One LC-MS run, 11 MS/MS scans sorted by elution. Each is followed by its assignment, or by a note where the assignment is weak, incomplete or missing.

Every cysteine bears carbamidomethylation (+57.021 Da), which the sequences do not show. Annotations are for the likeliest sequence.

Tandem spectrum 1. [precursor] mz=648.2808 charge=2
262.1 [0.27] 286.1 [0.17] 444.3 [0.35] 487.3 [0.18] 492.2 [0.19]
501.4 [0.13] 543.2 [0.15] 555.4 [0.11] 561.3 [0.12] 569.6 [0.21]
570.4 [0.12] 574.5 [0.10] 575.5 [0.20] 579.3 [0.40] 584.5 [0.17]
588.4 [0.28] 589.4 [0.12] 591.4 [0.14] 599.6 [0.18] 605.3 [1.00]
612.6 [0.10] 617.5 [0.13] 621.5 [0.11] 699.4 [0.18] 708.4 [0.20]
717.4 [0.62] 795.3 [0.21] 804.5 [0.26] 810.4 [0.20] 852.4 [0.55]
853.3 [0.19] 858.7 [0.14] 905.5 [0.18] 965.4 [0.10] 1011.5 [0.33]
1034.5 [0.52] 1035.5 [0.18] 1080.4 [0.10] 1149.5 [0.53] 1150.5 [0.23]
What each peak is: b3 (444.3); y4 (492.2); y5-H2O (561.3); y5 (579.3); y9++ (584.5); b5-H2O (699.4); b5 (717.4); b6 (804.5); y7 (852.4); y7 M+1 (853.3); b7 (905.5); b8 (1034.5); b8 M+1 (1035.5); b9 (1149.5)
Call: QWESWSTEDK
Estimated confidence: secure, 99%
Bonds covered: 7 of 9; Observed mass: 1294.547 Da

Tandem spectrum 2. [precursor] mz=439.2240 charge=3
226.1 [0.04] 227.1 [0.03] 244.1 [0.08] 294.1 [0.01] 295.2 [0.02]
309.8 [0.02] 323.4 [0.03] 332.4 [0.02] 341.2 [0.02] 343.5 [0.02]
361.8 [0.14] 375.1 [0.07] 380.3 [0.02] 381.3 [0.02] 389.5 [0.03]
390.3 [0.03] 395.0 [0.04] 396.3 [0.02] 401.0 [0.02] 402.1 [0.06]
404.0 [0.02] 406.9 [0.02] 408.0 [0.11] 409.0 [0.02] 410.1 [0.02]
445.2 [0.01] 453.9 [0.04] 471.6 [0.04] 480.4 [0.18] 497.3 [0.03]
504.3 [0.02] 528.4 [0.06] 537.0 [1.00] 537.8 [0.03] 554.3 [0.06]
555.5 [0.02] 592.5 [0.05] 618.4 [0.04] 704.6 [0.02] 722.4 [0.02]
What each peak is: none
Call: unidentified
Observed mass: 1314.650 Da

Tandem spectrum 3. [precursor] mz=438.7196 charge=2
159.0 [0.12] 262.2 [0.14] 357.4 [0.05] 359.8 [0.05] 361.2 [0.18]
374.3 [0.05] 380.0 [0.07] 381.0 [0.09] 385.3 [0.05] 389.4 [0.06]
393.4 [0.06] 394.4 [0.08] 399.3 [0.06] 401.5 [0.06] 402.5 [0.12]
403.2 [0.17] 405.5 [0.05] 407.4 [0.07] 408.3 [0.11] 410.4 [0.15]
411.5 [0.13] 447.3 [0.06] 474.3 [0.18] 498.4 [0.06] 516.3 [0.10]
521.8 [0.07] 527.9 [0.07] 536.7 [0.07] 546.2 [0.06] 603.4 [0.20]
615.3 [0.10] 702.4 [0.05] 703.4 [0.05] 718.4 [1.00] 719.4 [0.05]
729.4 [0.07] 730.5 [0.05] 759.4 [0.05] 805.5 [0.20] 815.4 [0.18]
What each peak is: b2 (159.0); y2 (262.2); y6++ (359.8); y3 (361.2); b4-H2O (385.3); b4 (403.2); y4 (474.3); b5-H2O (498.4); b5 (516.3); y5 (603.4); b6 (615.3); a7 (702.4); y6 (718.4); y6 M+1 (719.4); y7 (805.5)
Call: ASDELVDK
Estimated confidence: secure, 99%
Bonds covered: 6 of 7; Observed mass: 875.425 Da

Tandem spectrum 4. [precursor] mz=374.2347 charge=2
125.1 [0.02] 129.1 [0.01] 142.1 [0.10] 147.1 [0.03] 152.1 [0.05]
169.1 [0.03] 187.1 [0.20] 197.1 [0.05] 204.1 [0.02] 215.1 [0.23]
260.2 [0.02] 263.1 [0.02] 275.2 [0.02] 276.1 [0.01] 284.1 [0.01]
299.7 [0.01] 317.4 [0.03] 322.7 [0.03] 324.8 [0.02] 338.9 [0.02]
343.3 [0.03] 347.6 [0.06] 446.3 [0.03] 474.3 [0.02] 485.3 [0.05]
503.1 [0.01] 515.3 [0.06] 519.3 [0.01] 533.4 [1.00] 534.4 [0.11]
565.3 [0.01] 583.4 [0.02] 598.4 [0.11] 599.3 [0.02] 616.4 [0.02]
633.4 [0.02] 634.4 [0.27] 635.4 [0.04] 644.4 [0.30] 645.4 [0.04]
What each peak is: y1 (147.1); a2 (187.1); b2-H2O (197.1); b2 (215.1); y2 (260.2); y4 (446.3); y5-H2O (515.3); y5 (533.4); y5 M+1 (534.4); b6-H2O (583.4); y6 (634.4); y6 M+1 (635.4)
Call: LTSSVLK
Estimated confidence: probable, 85%
Bonds covered: 5 of 6; Observed mass: 746.455 Da

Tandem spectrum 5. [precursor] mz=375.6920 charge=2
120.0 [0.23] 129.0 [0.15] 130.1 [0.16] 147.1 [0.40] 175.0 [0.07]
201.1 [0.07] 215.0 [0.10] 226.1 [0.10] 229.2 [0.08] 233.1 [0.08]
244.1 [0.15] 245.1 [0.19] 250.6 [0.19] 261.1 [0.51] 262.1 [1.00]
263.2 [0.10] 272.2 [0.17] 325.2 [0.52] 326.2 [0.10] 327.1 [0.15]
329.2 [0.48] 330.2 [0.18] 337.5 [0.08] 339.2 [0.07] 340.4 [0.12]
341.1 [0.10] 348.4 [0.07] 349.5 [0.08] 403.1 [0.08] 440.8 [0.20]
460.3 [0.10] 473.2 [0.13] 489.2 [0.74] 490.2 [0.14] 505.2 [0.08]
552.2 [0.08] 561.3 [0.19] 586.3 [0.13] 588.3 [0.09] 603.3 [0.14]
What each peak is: y1-H2O (129.0); y1-NH3 (130.1); y1 (147.1); b3-H2O or y2-H2O (244.1); y2 or b3 (262.1); y4 (489.2); y4 M+1 (490.2); b6-H2O or y6-NH3 (586.3); y6 (603.3)
Call: FGGNLDK
Estimated confidence: uncertain, 45%
Observed mass: 749.369 Da

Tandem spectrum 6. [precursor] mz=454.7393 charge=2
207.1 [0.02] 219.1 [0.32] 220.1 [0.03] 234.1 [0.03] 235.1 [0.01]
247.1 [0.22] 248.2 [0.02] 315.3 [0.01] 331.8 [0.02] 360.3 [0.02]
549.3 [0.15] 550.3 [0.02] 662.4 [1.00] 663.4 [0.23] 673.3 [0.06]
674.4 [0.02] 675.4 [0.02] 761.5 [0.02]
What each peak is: a2 (219.1); b2 (247.1); y2 (248.2); y5 (549.3); y5 M+1 (550.3); y6 (662.4); y6 M+1 (663.4)
Call: FVIADDTK
Estimated confidence: secure, 99%
Bonds covered: 3 of 7; Observed mass: 907.464 Da

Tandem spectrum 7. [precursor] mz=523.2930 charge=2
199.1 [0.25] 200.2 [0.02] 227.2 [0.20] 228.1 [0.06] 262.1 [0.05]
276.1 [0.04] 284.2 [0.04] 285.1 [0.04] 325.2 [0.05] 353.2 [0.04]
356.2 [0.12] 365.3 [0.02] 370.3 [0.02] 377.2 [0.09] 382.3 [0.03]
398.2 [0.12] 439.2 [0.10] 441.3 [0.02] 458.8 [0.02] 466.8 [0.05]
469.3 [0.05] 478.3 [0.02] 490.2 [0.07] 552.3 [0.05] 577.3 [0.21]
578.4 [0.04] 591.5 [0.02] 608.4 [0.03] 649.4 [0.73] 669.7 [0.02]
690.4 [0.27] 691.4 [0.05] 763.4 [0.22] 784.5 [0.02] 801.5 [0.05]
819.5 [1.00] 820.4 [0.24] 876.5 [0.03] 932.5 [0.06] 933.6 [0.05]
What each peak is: a2 (199.1); b2 (227.2); y2 (276.1); b3 (356.2); y3 (377.2); y8++ (466.8); y6 (690.4); y6 M+1 (691.4); y7-H2O (801.5); y7 (819.5); y7 M+1 (820.4); y8 (932.5)
Call: ILEALETEK
Estimated confidence: favoured, 70%
Could also be: ILELAETEK (outside chance, 5%)
Two adjacent residues could be the other way round.
Observed mass: 1044.571 Da

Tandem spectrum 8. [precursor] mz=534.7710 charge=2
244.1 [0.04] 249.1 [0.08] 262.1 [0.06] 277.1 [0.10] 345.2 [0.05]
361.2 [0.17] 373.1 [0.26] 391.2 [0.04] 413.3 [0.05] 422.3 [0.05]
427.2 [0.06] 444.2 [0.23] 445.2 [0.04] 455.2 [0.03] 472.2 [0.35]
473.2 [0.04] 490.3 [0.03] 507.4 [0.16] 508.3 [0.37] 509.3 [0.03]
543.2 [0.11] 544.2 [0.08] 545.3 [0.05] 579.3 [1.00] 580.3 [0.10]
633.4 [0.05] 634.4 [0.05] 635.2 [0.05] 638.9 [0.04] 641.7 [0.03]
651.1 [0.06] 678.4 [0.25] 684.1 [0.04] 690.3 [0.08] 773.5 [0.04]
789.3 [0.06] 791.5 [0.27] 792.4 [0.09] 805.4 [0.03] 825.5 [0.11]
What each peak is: y2 (262.1); b3 (345.2); y3-H2O (373.1); y3 (391.2); y7++ (413.3); y4 (490.3); b5 (579.3); b5 M+1 (580.3); b6 (678.4); y7 (825.5)
Call: SRTSFVEDK
Estimated confidence: favoured, 70%
Observed mass: 1067.527 Da

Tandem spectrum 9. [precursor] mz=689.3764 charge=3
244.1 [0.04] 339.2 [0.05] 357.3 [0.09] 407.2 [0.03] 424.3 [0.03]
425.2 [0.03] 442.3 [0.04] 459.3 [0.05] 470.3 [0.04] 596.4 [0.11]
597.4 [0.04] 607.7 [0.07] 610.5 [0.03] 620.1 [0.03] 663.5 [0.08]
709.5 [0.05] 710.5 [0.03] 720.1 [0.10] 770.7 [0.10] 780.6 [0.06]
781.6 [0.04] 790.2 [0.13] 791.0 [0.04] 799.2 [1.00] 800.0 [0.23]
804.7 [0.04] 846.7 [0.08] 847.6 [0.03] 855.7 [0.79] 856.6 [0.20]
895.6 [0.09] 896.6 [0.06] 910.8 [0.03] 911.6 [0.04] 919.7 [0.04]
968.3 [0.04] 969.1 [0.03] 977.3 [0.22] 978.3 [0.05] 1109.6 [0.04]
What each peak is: b3-NH3 (339.2); y4-NH3 (442.3); y4 (459.3); y5 (596.4); y5 M+1 (597.4); y11++ (620.1); y12++ (663.5); y6 (709.5); y6 M+1 (710.5); y13++ (720.1); y14++ (770.7); y7 (780.6); y7 M+1 (781.6); y15-H2O++ (790.2); y15++ (799.2); y16-H2O++ (846.7); y16++ (855.7); y8 (895.6); y8 M+1 (896.6); y17++ (919.7); y10 (1109.6)
Call: LNQIGTLSETLDAIHLAQK as its M+1 isotope
Estimated confidence: probable, 90%
Bonds covered: 13 of 18; Observed mass: 2065.107 Da (M+1 peak)

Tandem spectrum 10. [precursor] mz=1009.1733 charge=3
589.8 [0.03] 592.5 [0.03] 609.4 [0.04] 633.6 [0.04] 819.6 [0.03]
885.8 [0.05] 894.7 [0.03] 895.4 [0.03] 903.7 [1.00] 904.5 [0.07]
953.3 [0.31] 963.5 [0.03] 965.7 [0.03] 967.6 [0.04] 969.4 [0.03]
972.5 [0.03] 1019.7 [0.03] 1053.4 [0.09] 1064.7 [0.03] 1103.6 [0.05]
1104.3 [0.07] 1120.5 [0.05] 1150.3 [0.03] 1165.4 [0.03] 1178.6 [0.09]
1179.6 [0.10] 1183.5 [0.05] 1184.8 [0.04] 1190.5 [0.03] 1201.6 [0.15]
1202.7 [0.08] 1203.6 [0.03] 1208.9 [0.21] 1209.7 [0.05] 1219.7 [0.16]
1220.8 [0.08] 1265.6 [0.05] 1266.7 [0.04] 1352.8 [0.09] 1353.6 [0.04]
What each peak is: b5 (609.4); b7 (819.6); y16++ (903.7); y17++ (953.3); b18-H2O++ (963.5); y8 (967.6); b9 (1019.7); y19++ (1053.4); b10 (1120.5); y10 (1178.6); b11-H2O (1201.6); y22++ (1208.9); b11 (1219.7); b11 M+1 (1220.8); y11 (1265.6); y11 M+1 (1266.7); y12 (1352.8); y12 M+1 (1353.6)
Call: LFNSFPITVTVPQEVSSPNFMENVAEK as its M+1 isotope
Estimated confidence: favoured, 75%
Could also be: LFNSFPITVTVPQEVSSPDFMENAVEK (outside chance, 15%)
The fragments do not clearly separate these candidates.
Observed mass: 3024.498 Da (M+1 peak)

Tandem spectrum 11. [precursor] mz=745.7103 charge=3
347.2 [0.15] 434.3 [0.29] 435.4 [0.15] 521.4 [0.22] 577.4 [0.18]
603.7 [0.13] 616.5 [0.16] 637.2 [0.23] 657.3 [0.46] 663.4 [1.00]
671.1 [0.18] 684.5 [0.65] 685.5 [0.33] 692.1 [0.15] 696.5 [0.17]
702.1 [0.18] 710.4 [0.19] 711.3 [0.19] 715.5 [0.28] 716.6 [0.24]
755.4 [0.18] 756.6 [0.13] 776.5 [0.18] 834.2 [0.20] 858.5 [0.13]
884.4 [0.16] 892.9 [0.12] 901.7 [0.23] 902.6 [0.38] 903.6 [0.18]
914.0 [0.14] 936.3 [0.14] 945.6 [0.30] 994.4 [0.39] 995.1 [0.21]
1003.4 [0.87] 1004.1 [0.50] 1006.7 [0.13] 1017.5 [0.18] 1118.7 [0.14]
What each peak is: y3 (347.2); y4 (434.3); y5 (521.4); y6 (684.5); y6 M+1 (685.5); b6-H2O (715.5); y7 (755.4); b14++ (776.5); b16++ (901.7); y8 (902.6); y8 M+1 (903.6); b8 (945.6); y18++ (1003.4); y9 (1017.5); y10 (1118.7)
Call: VMPLYELVTATDFAYSSTVK
Estimated confidence: secure, 99%
Bonds covered: 10 of 19; Observed mass: 2234.109 Da

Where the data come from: Proteins were cut into peptides with trypsin. The mass spectrometer used was LTQ Orbitrap Velos, with CID as the fragmentation method. The fragment scans are low resolution (about ±0.5 m/z).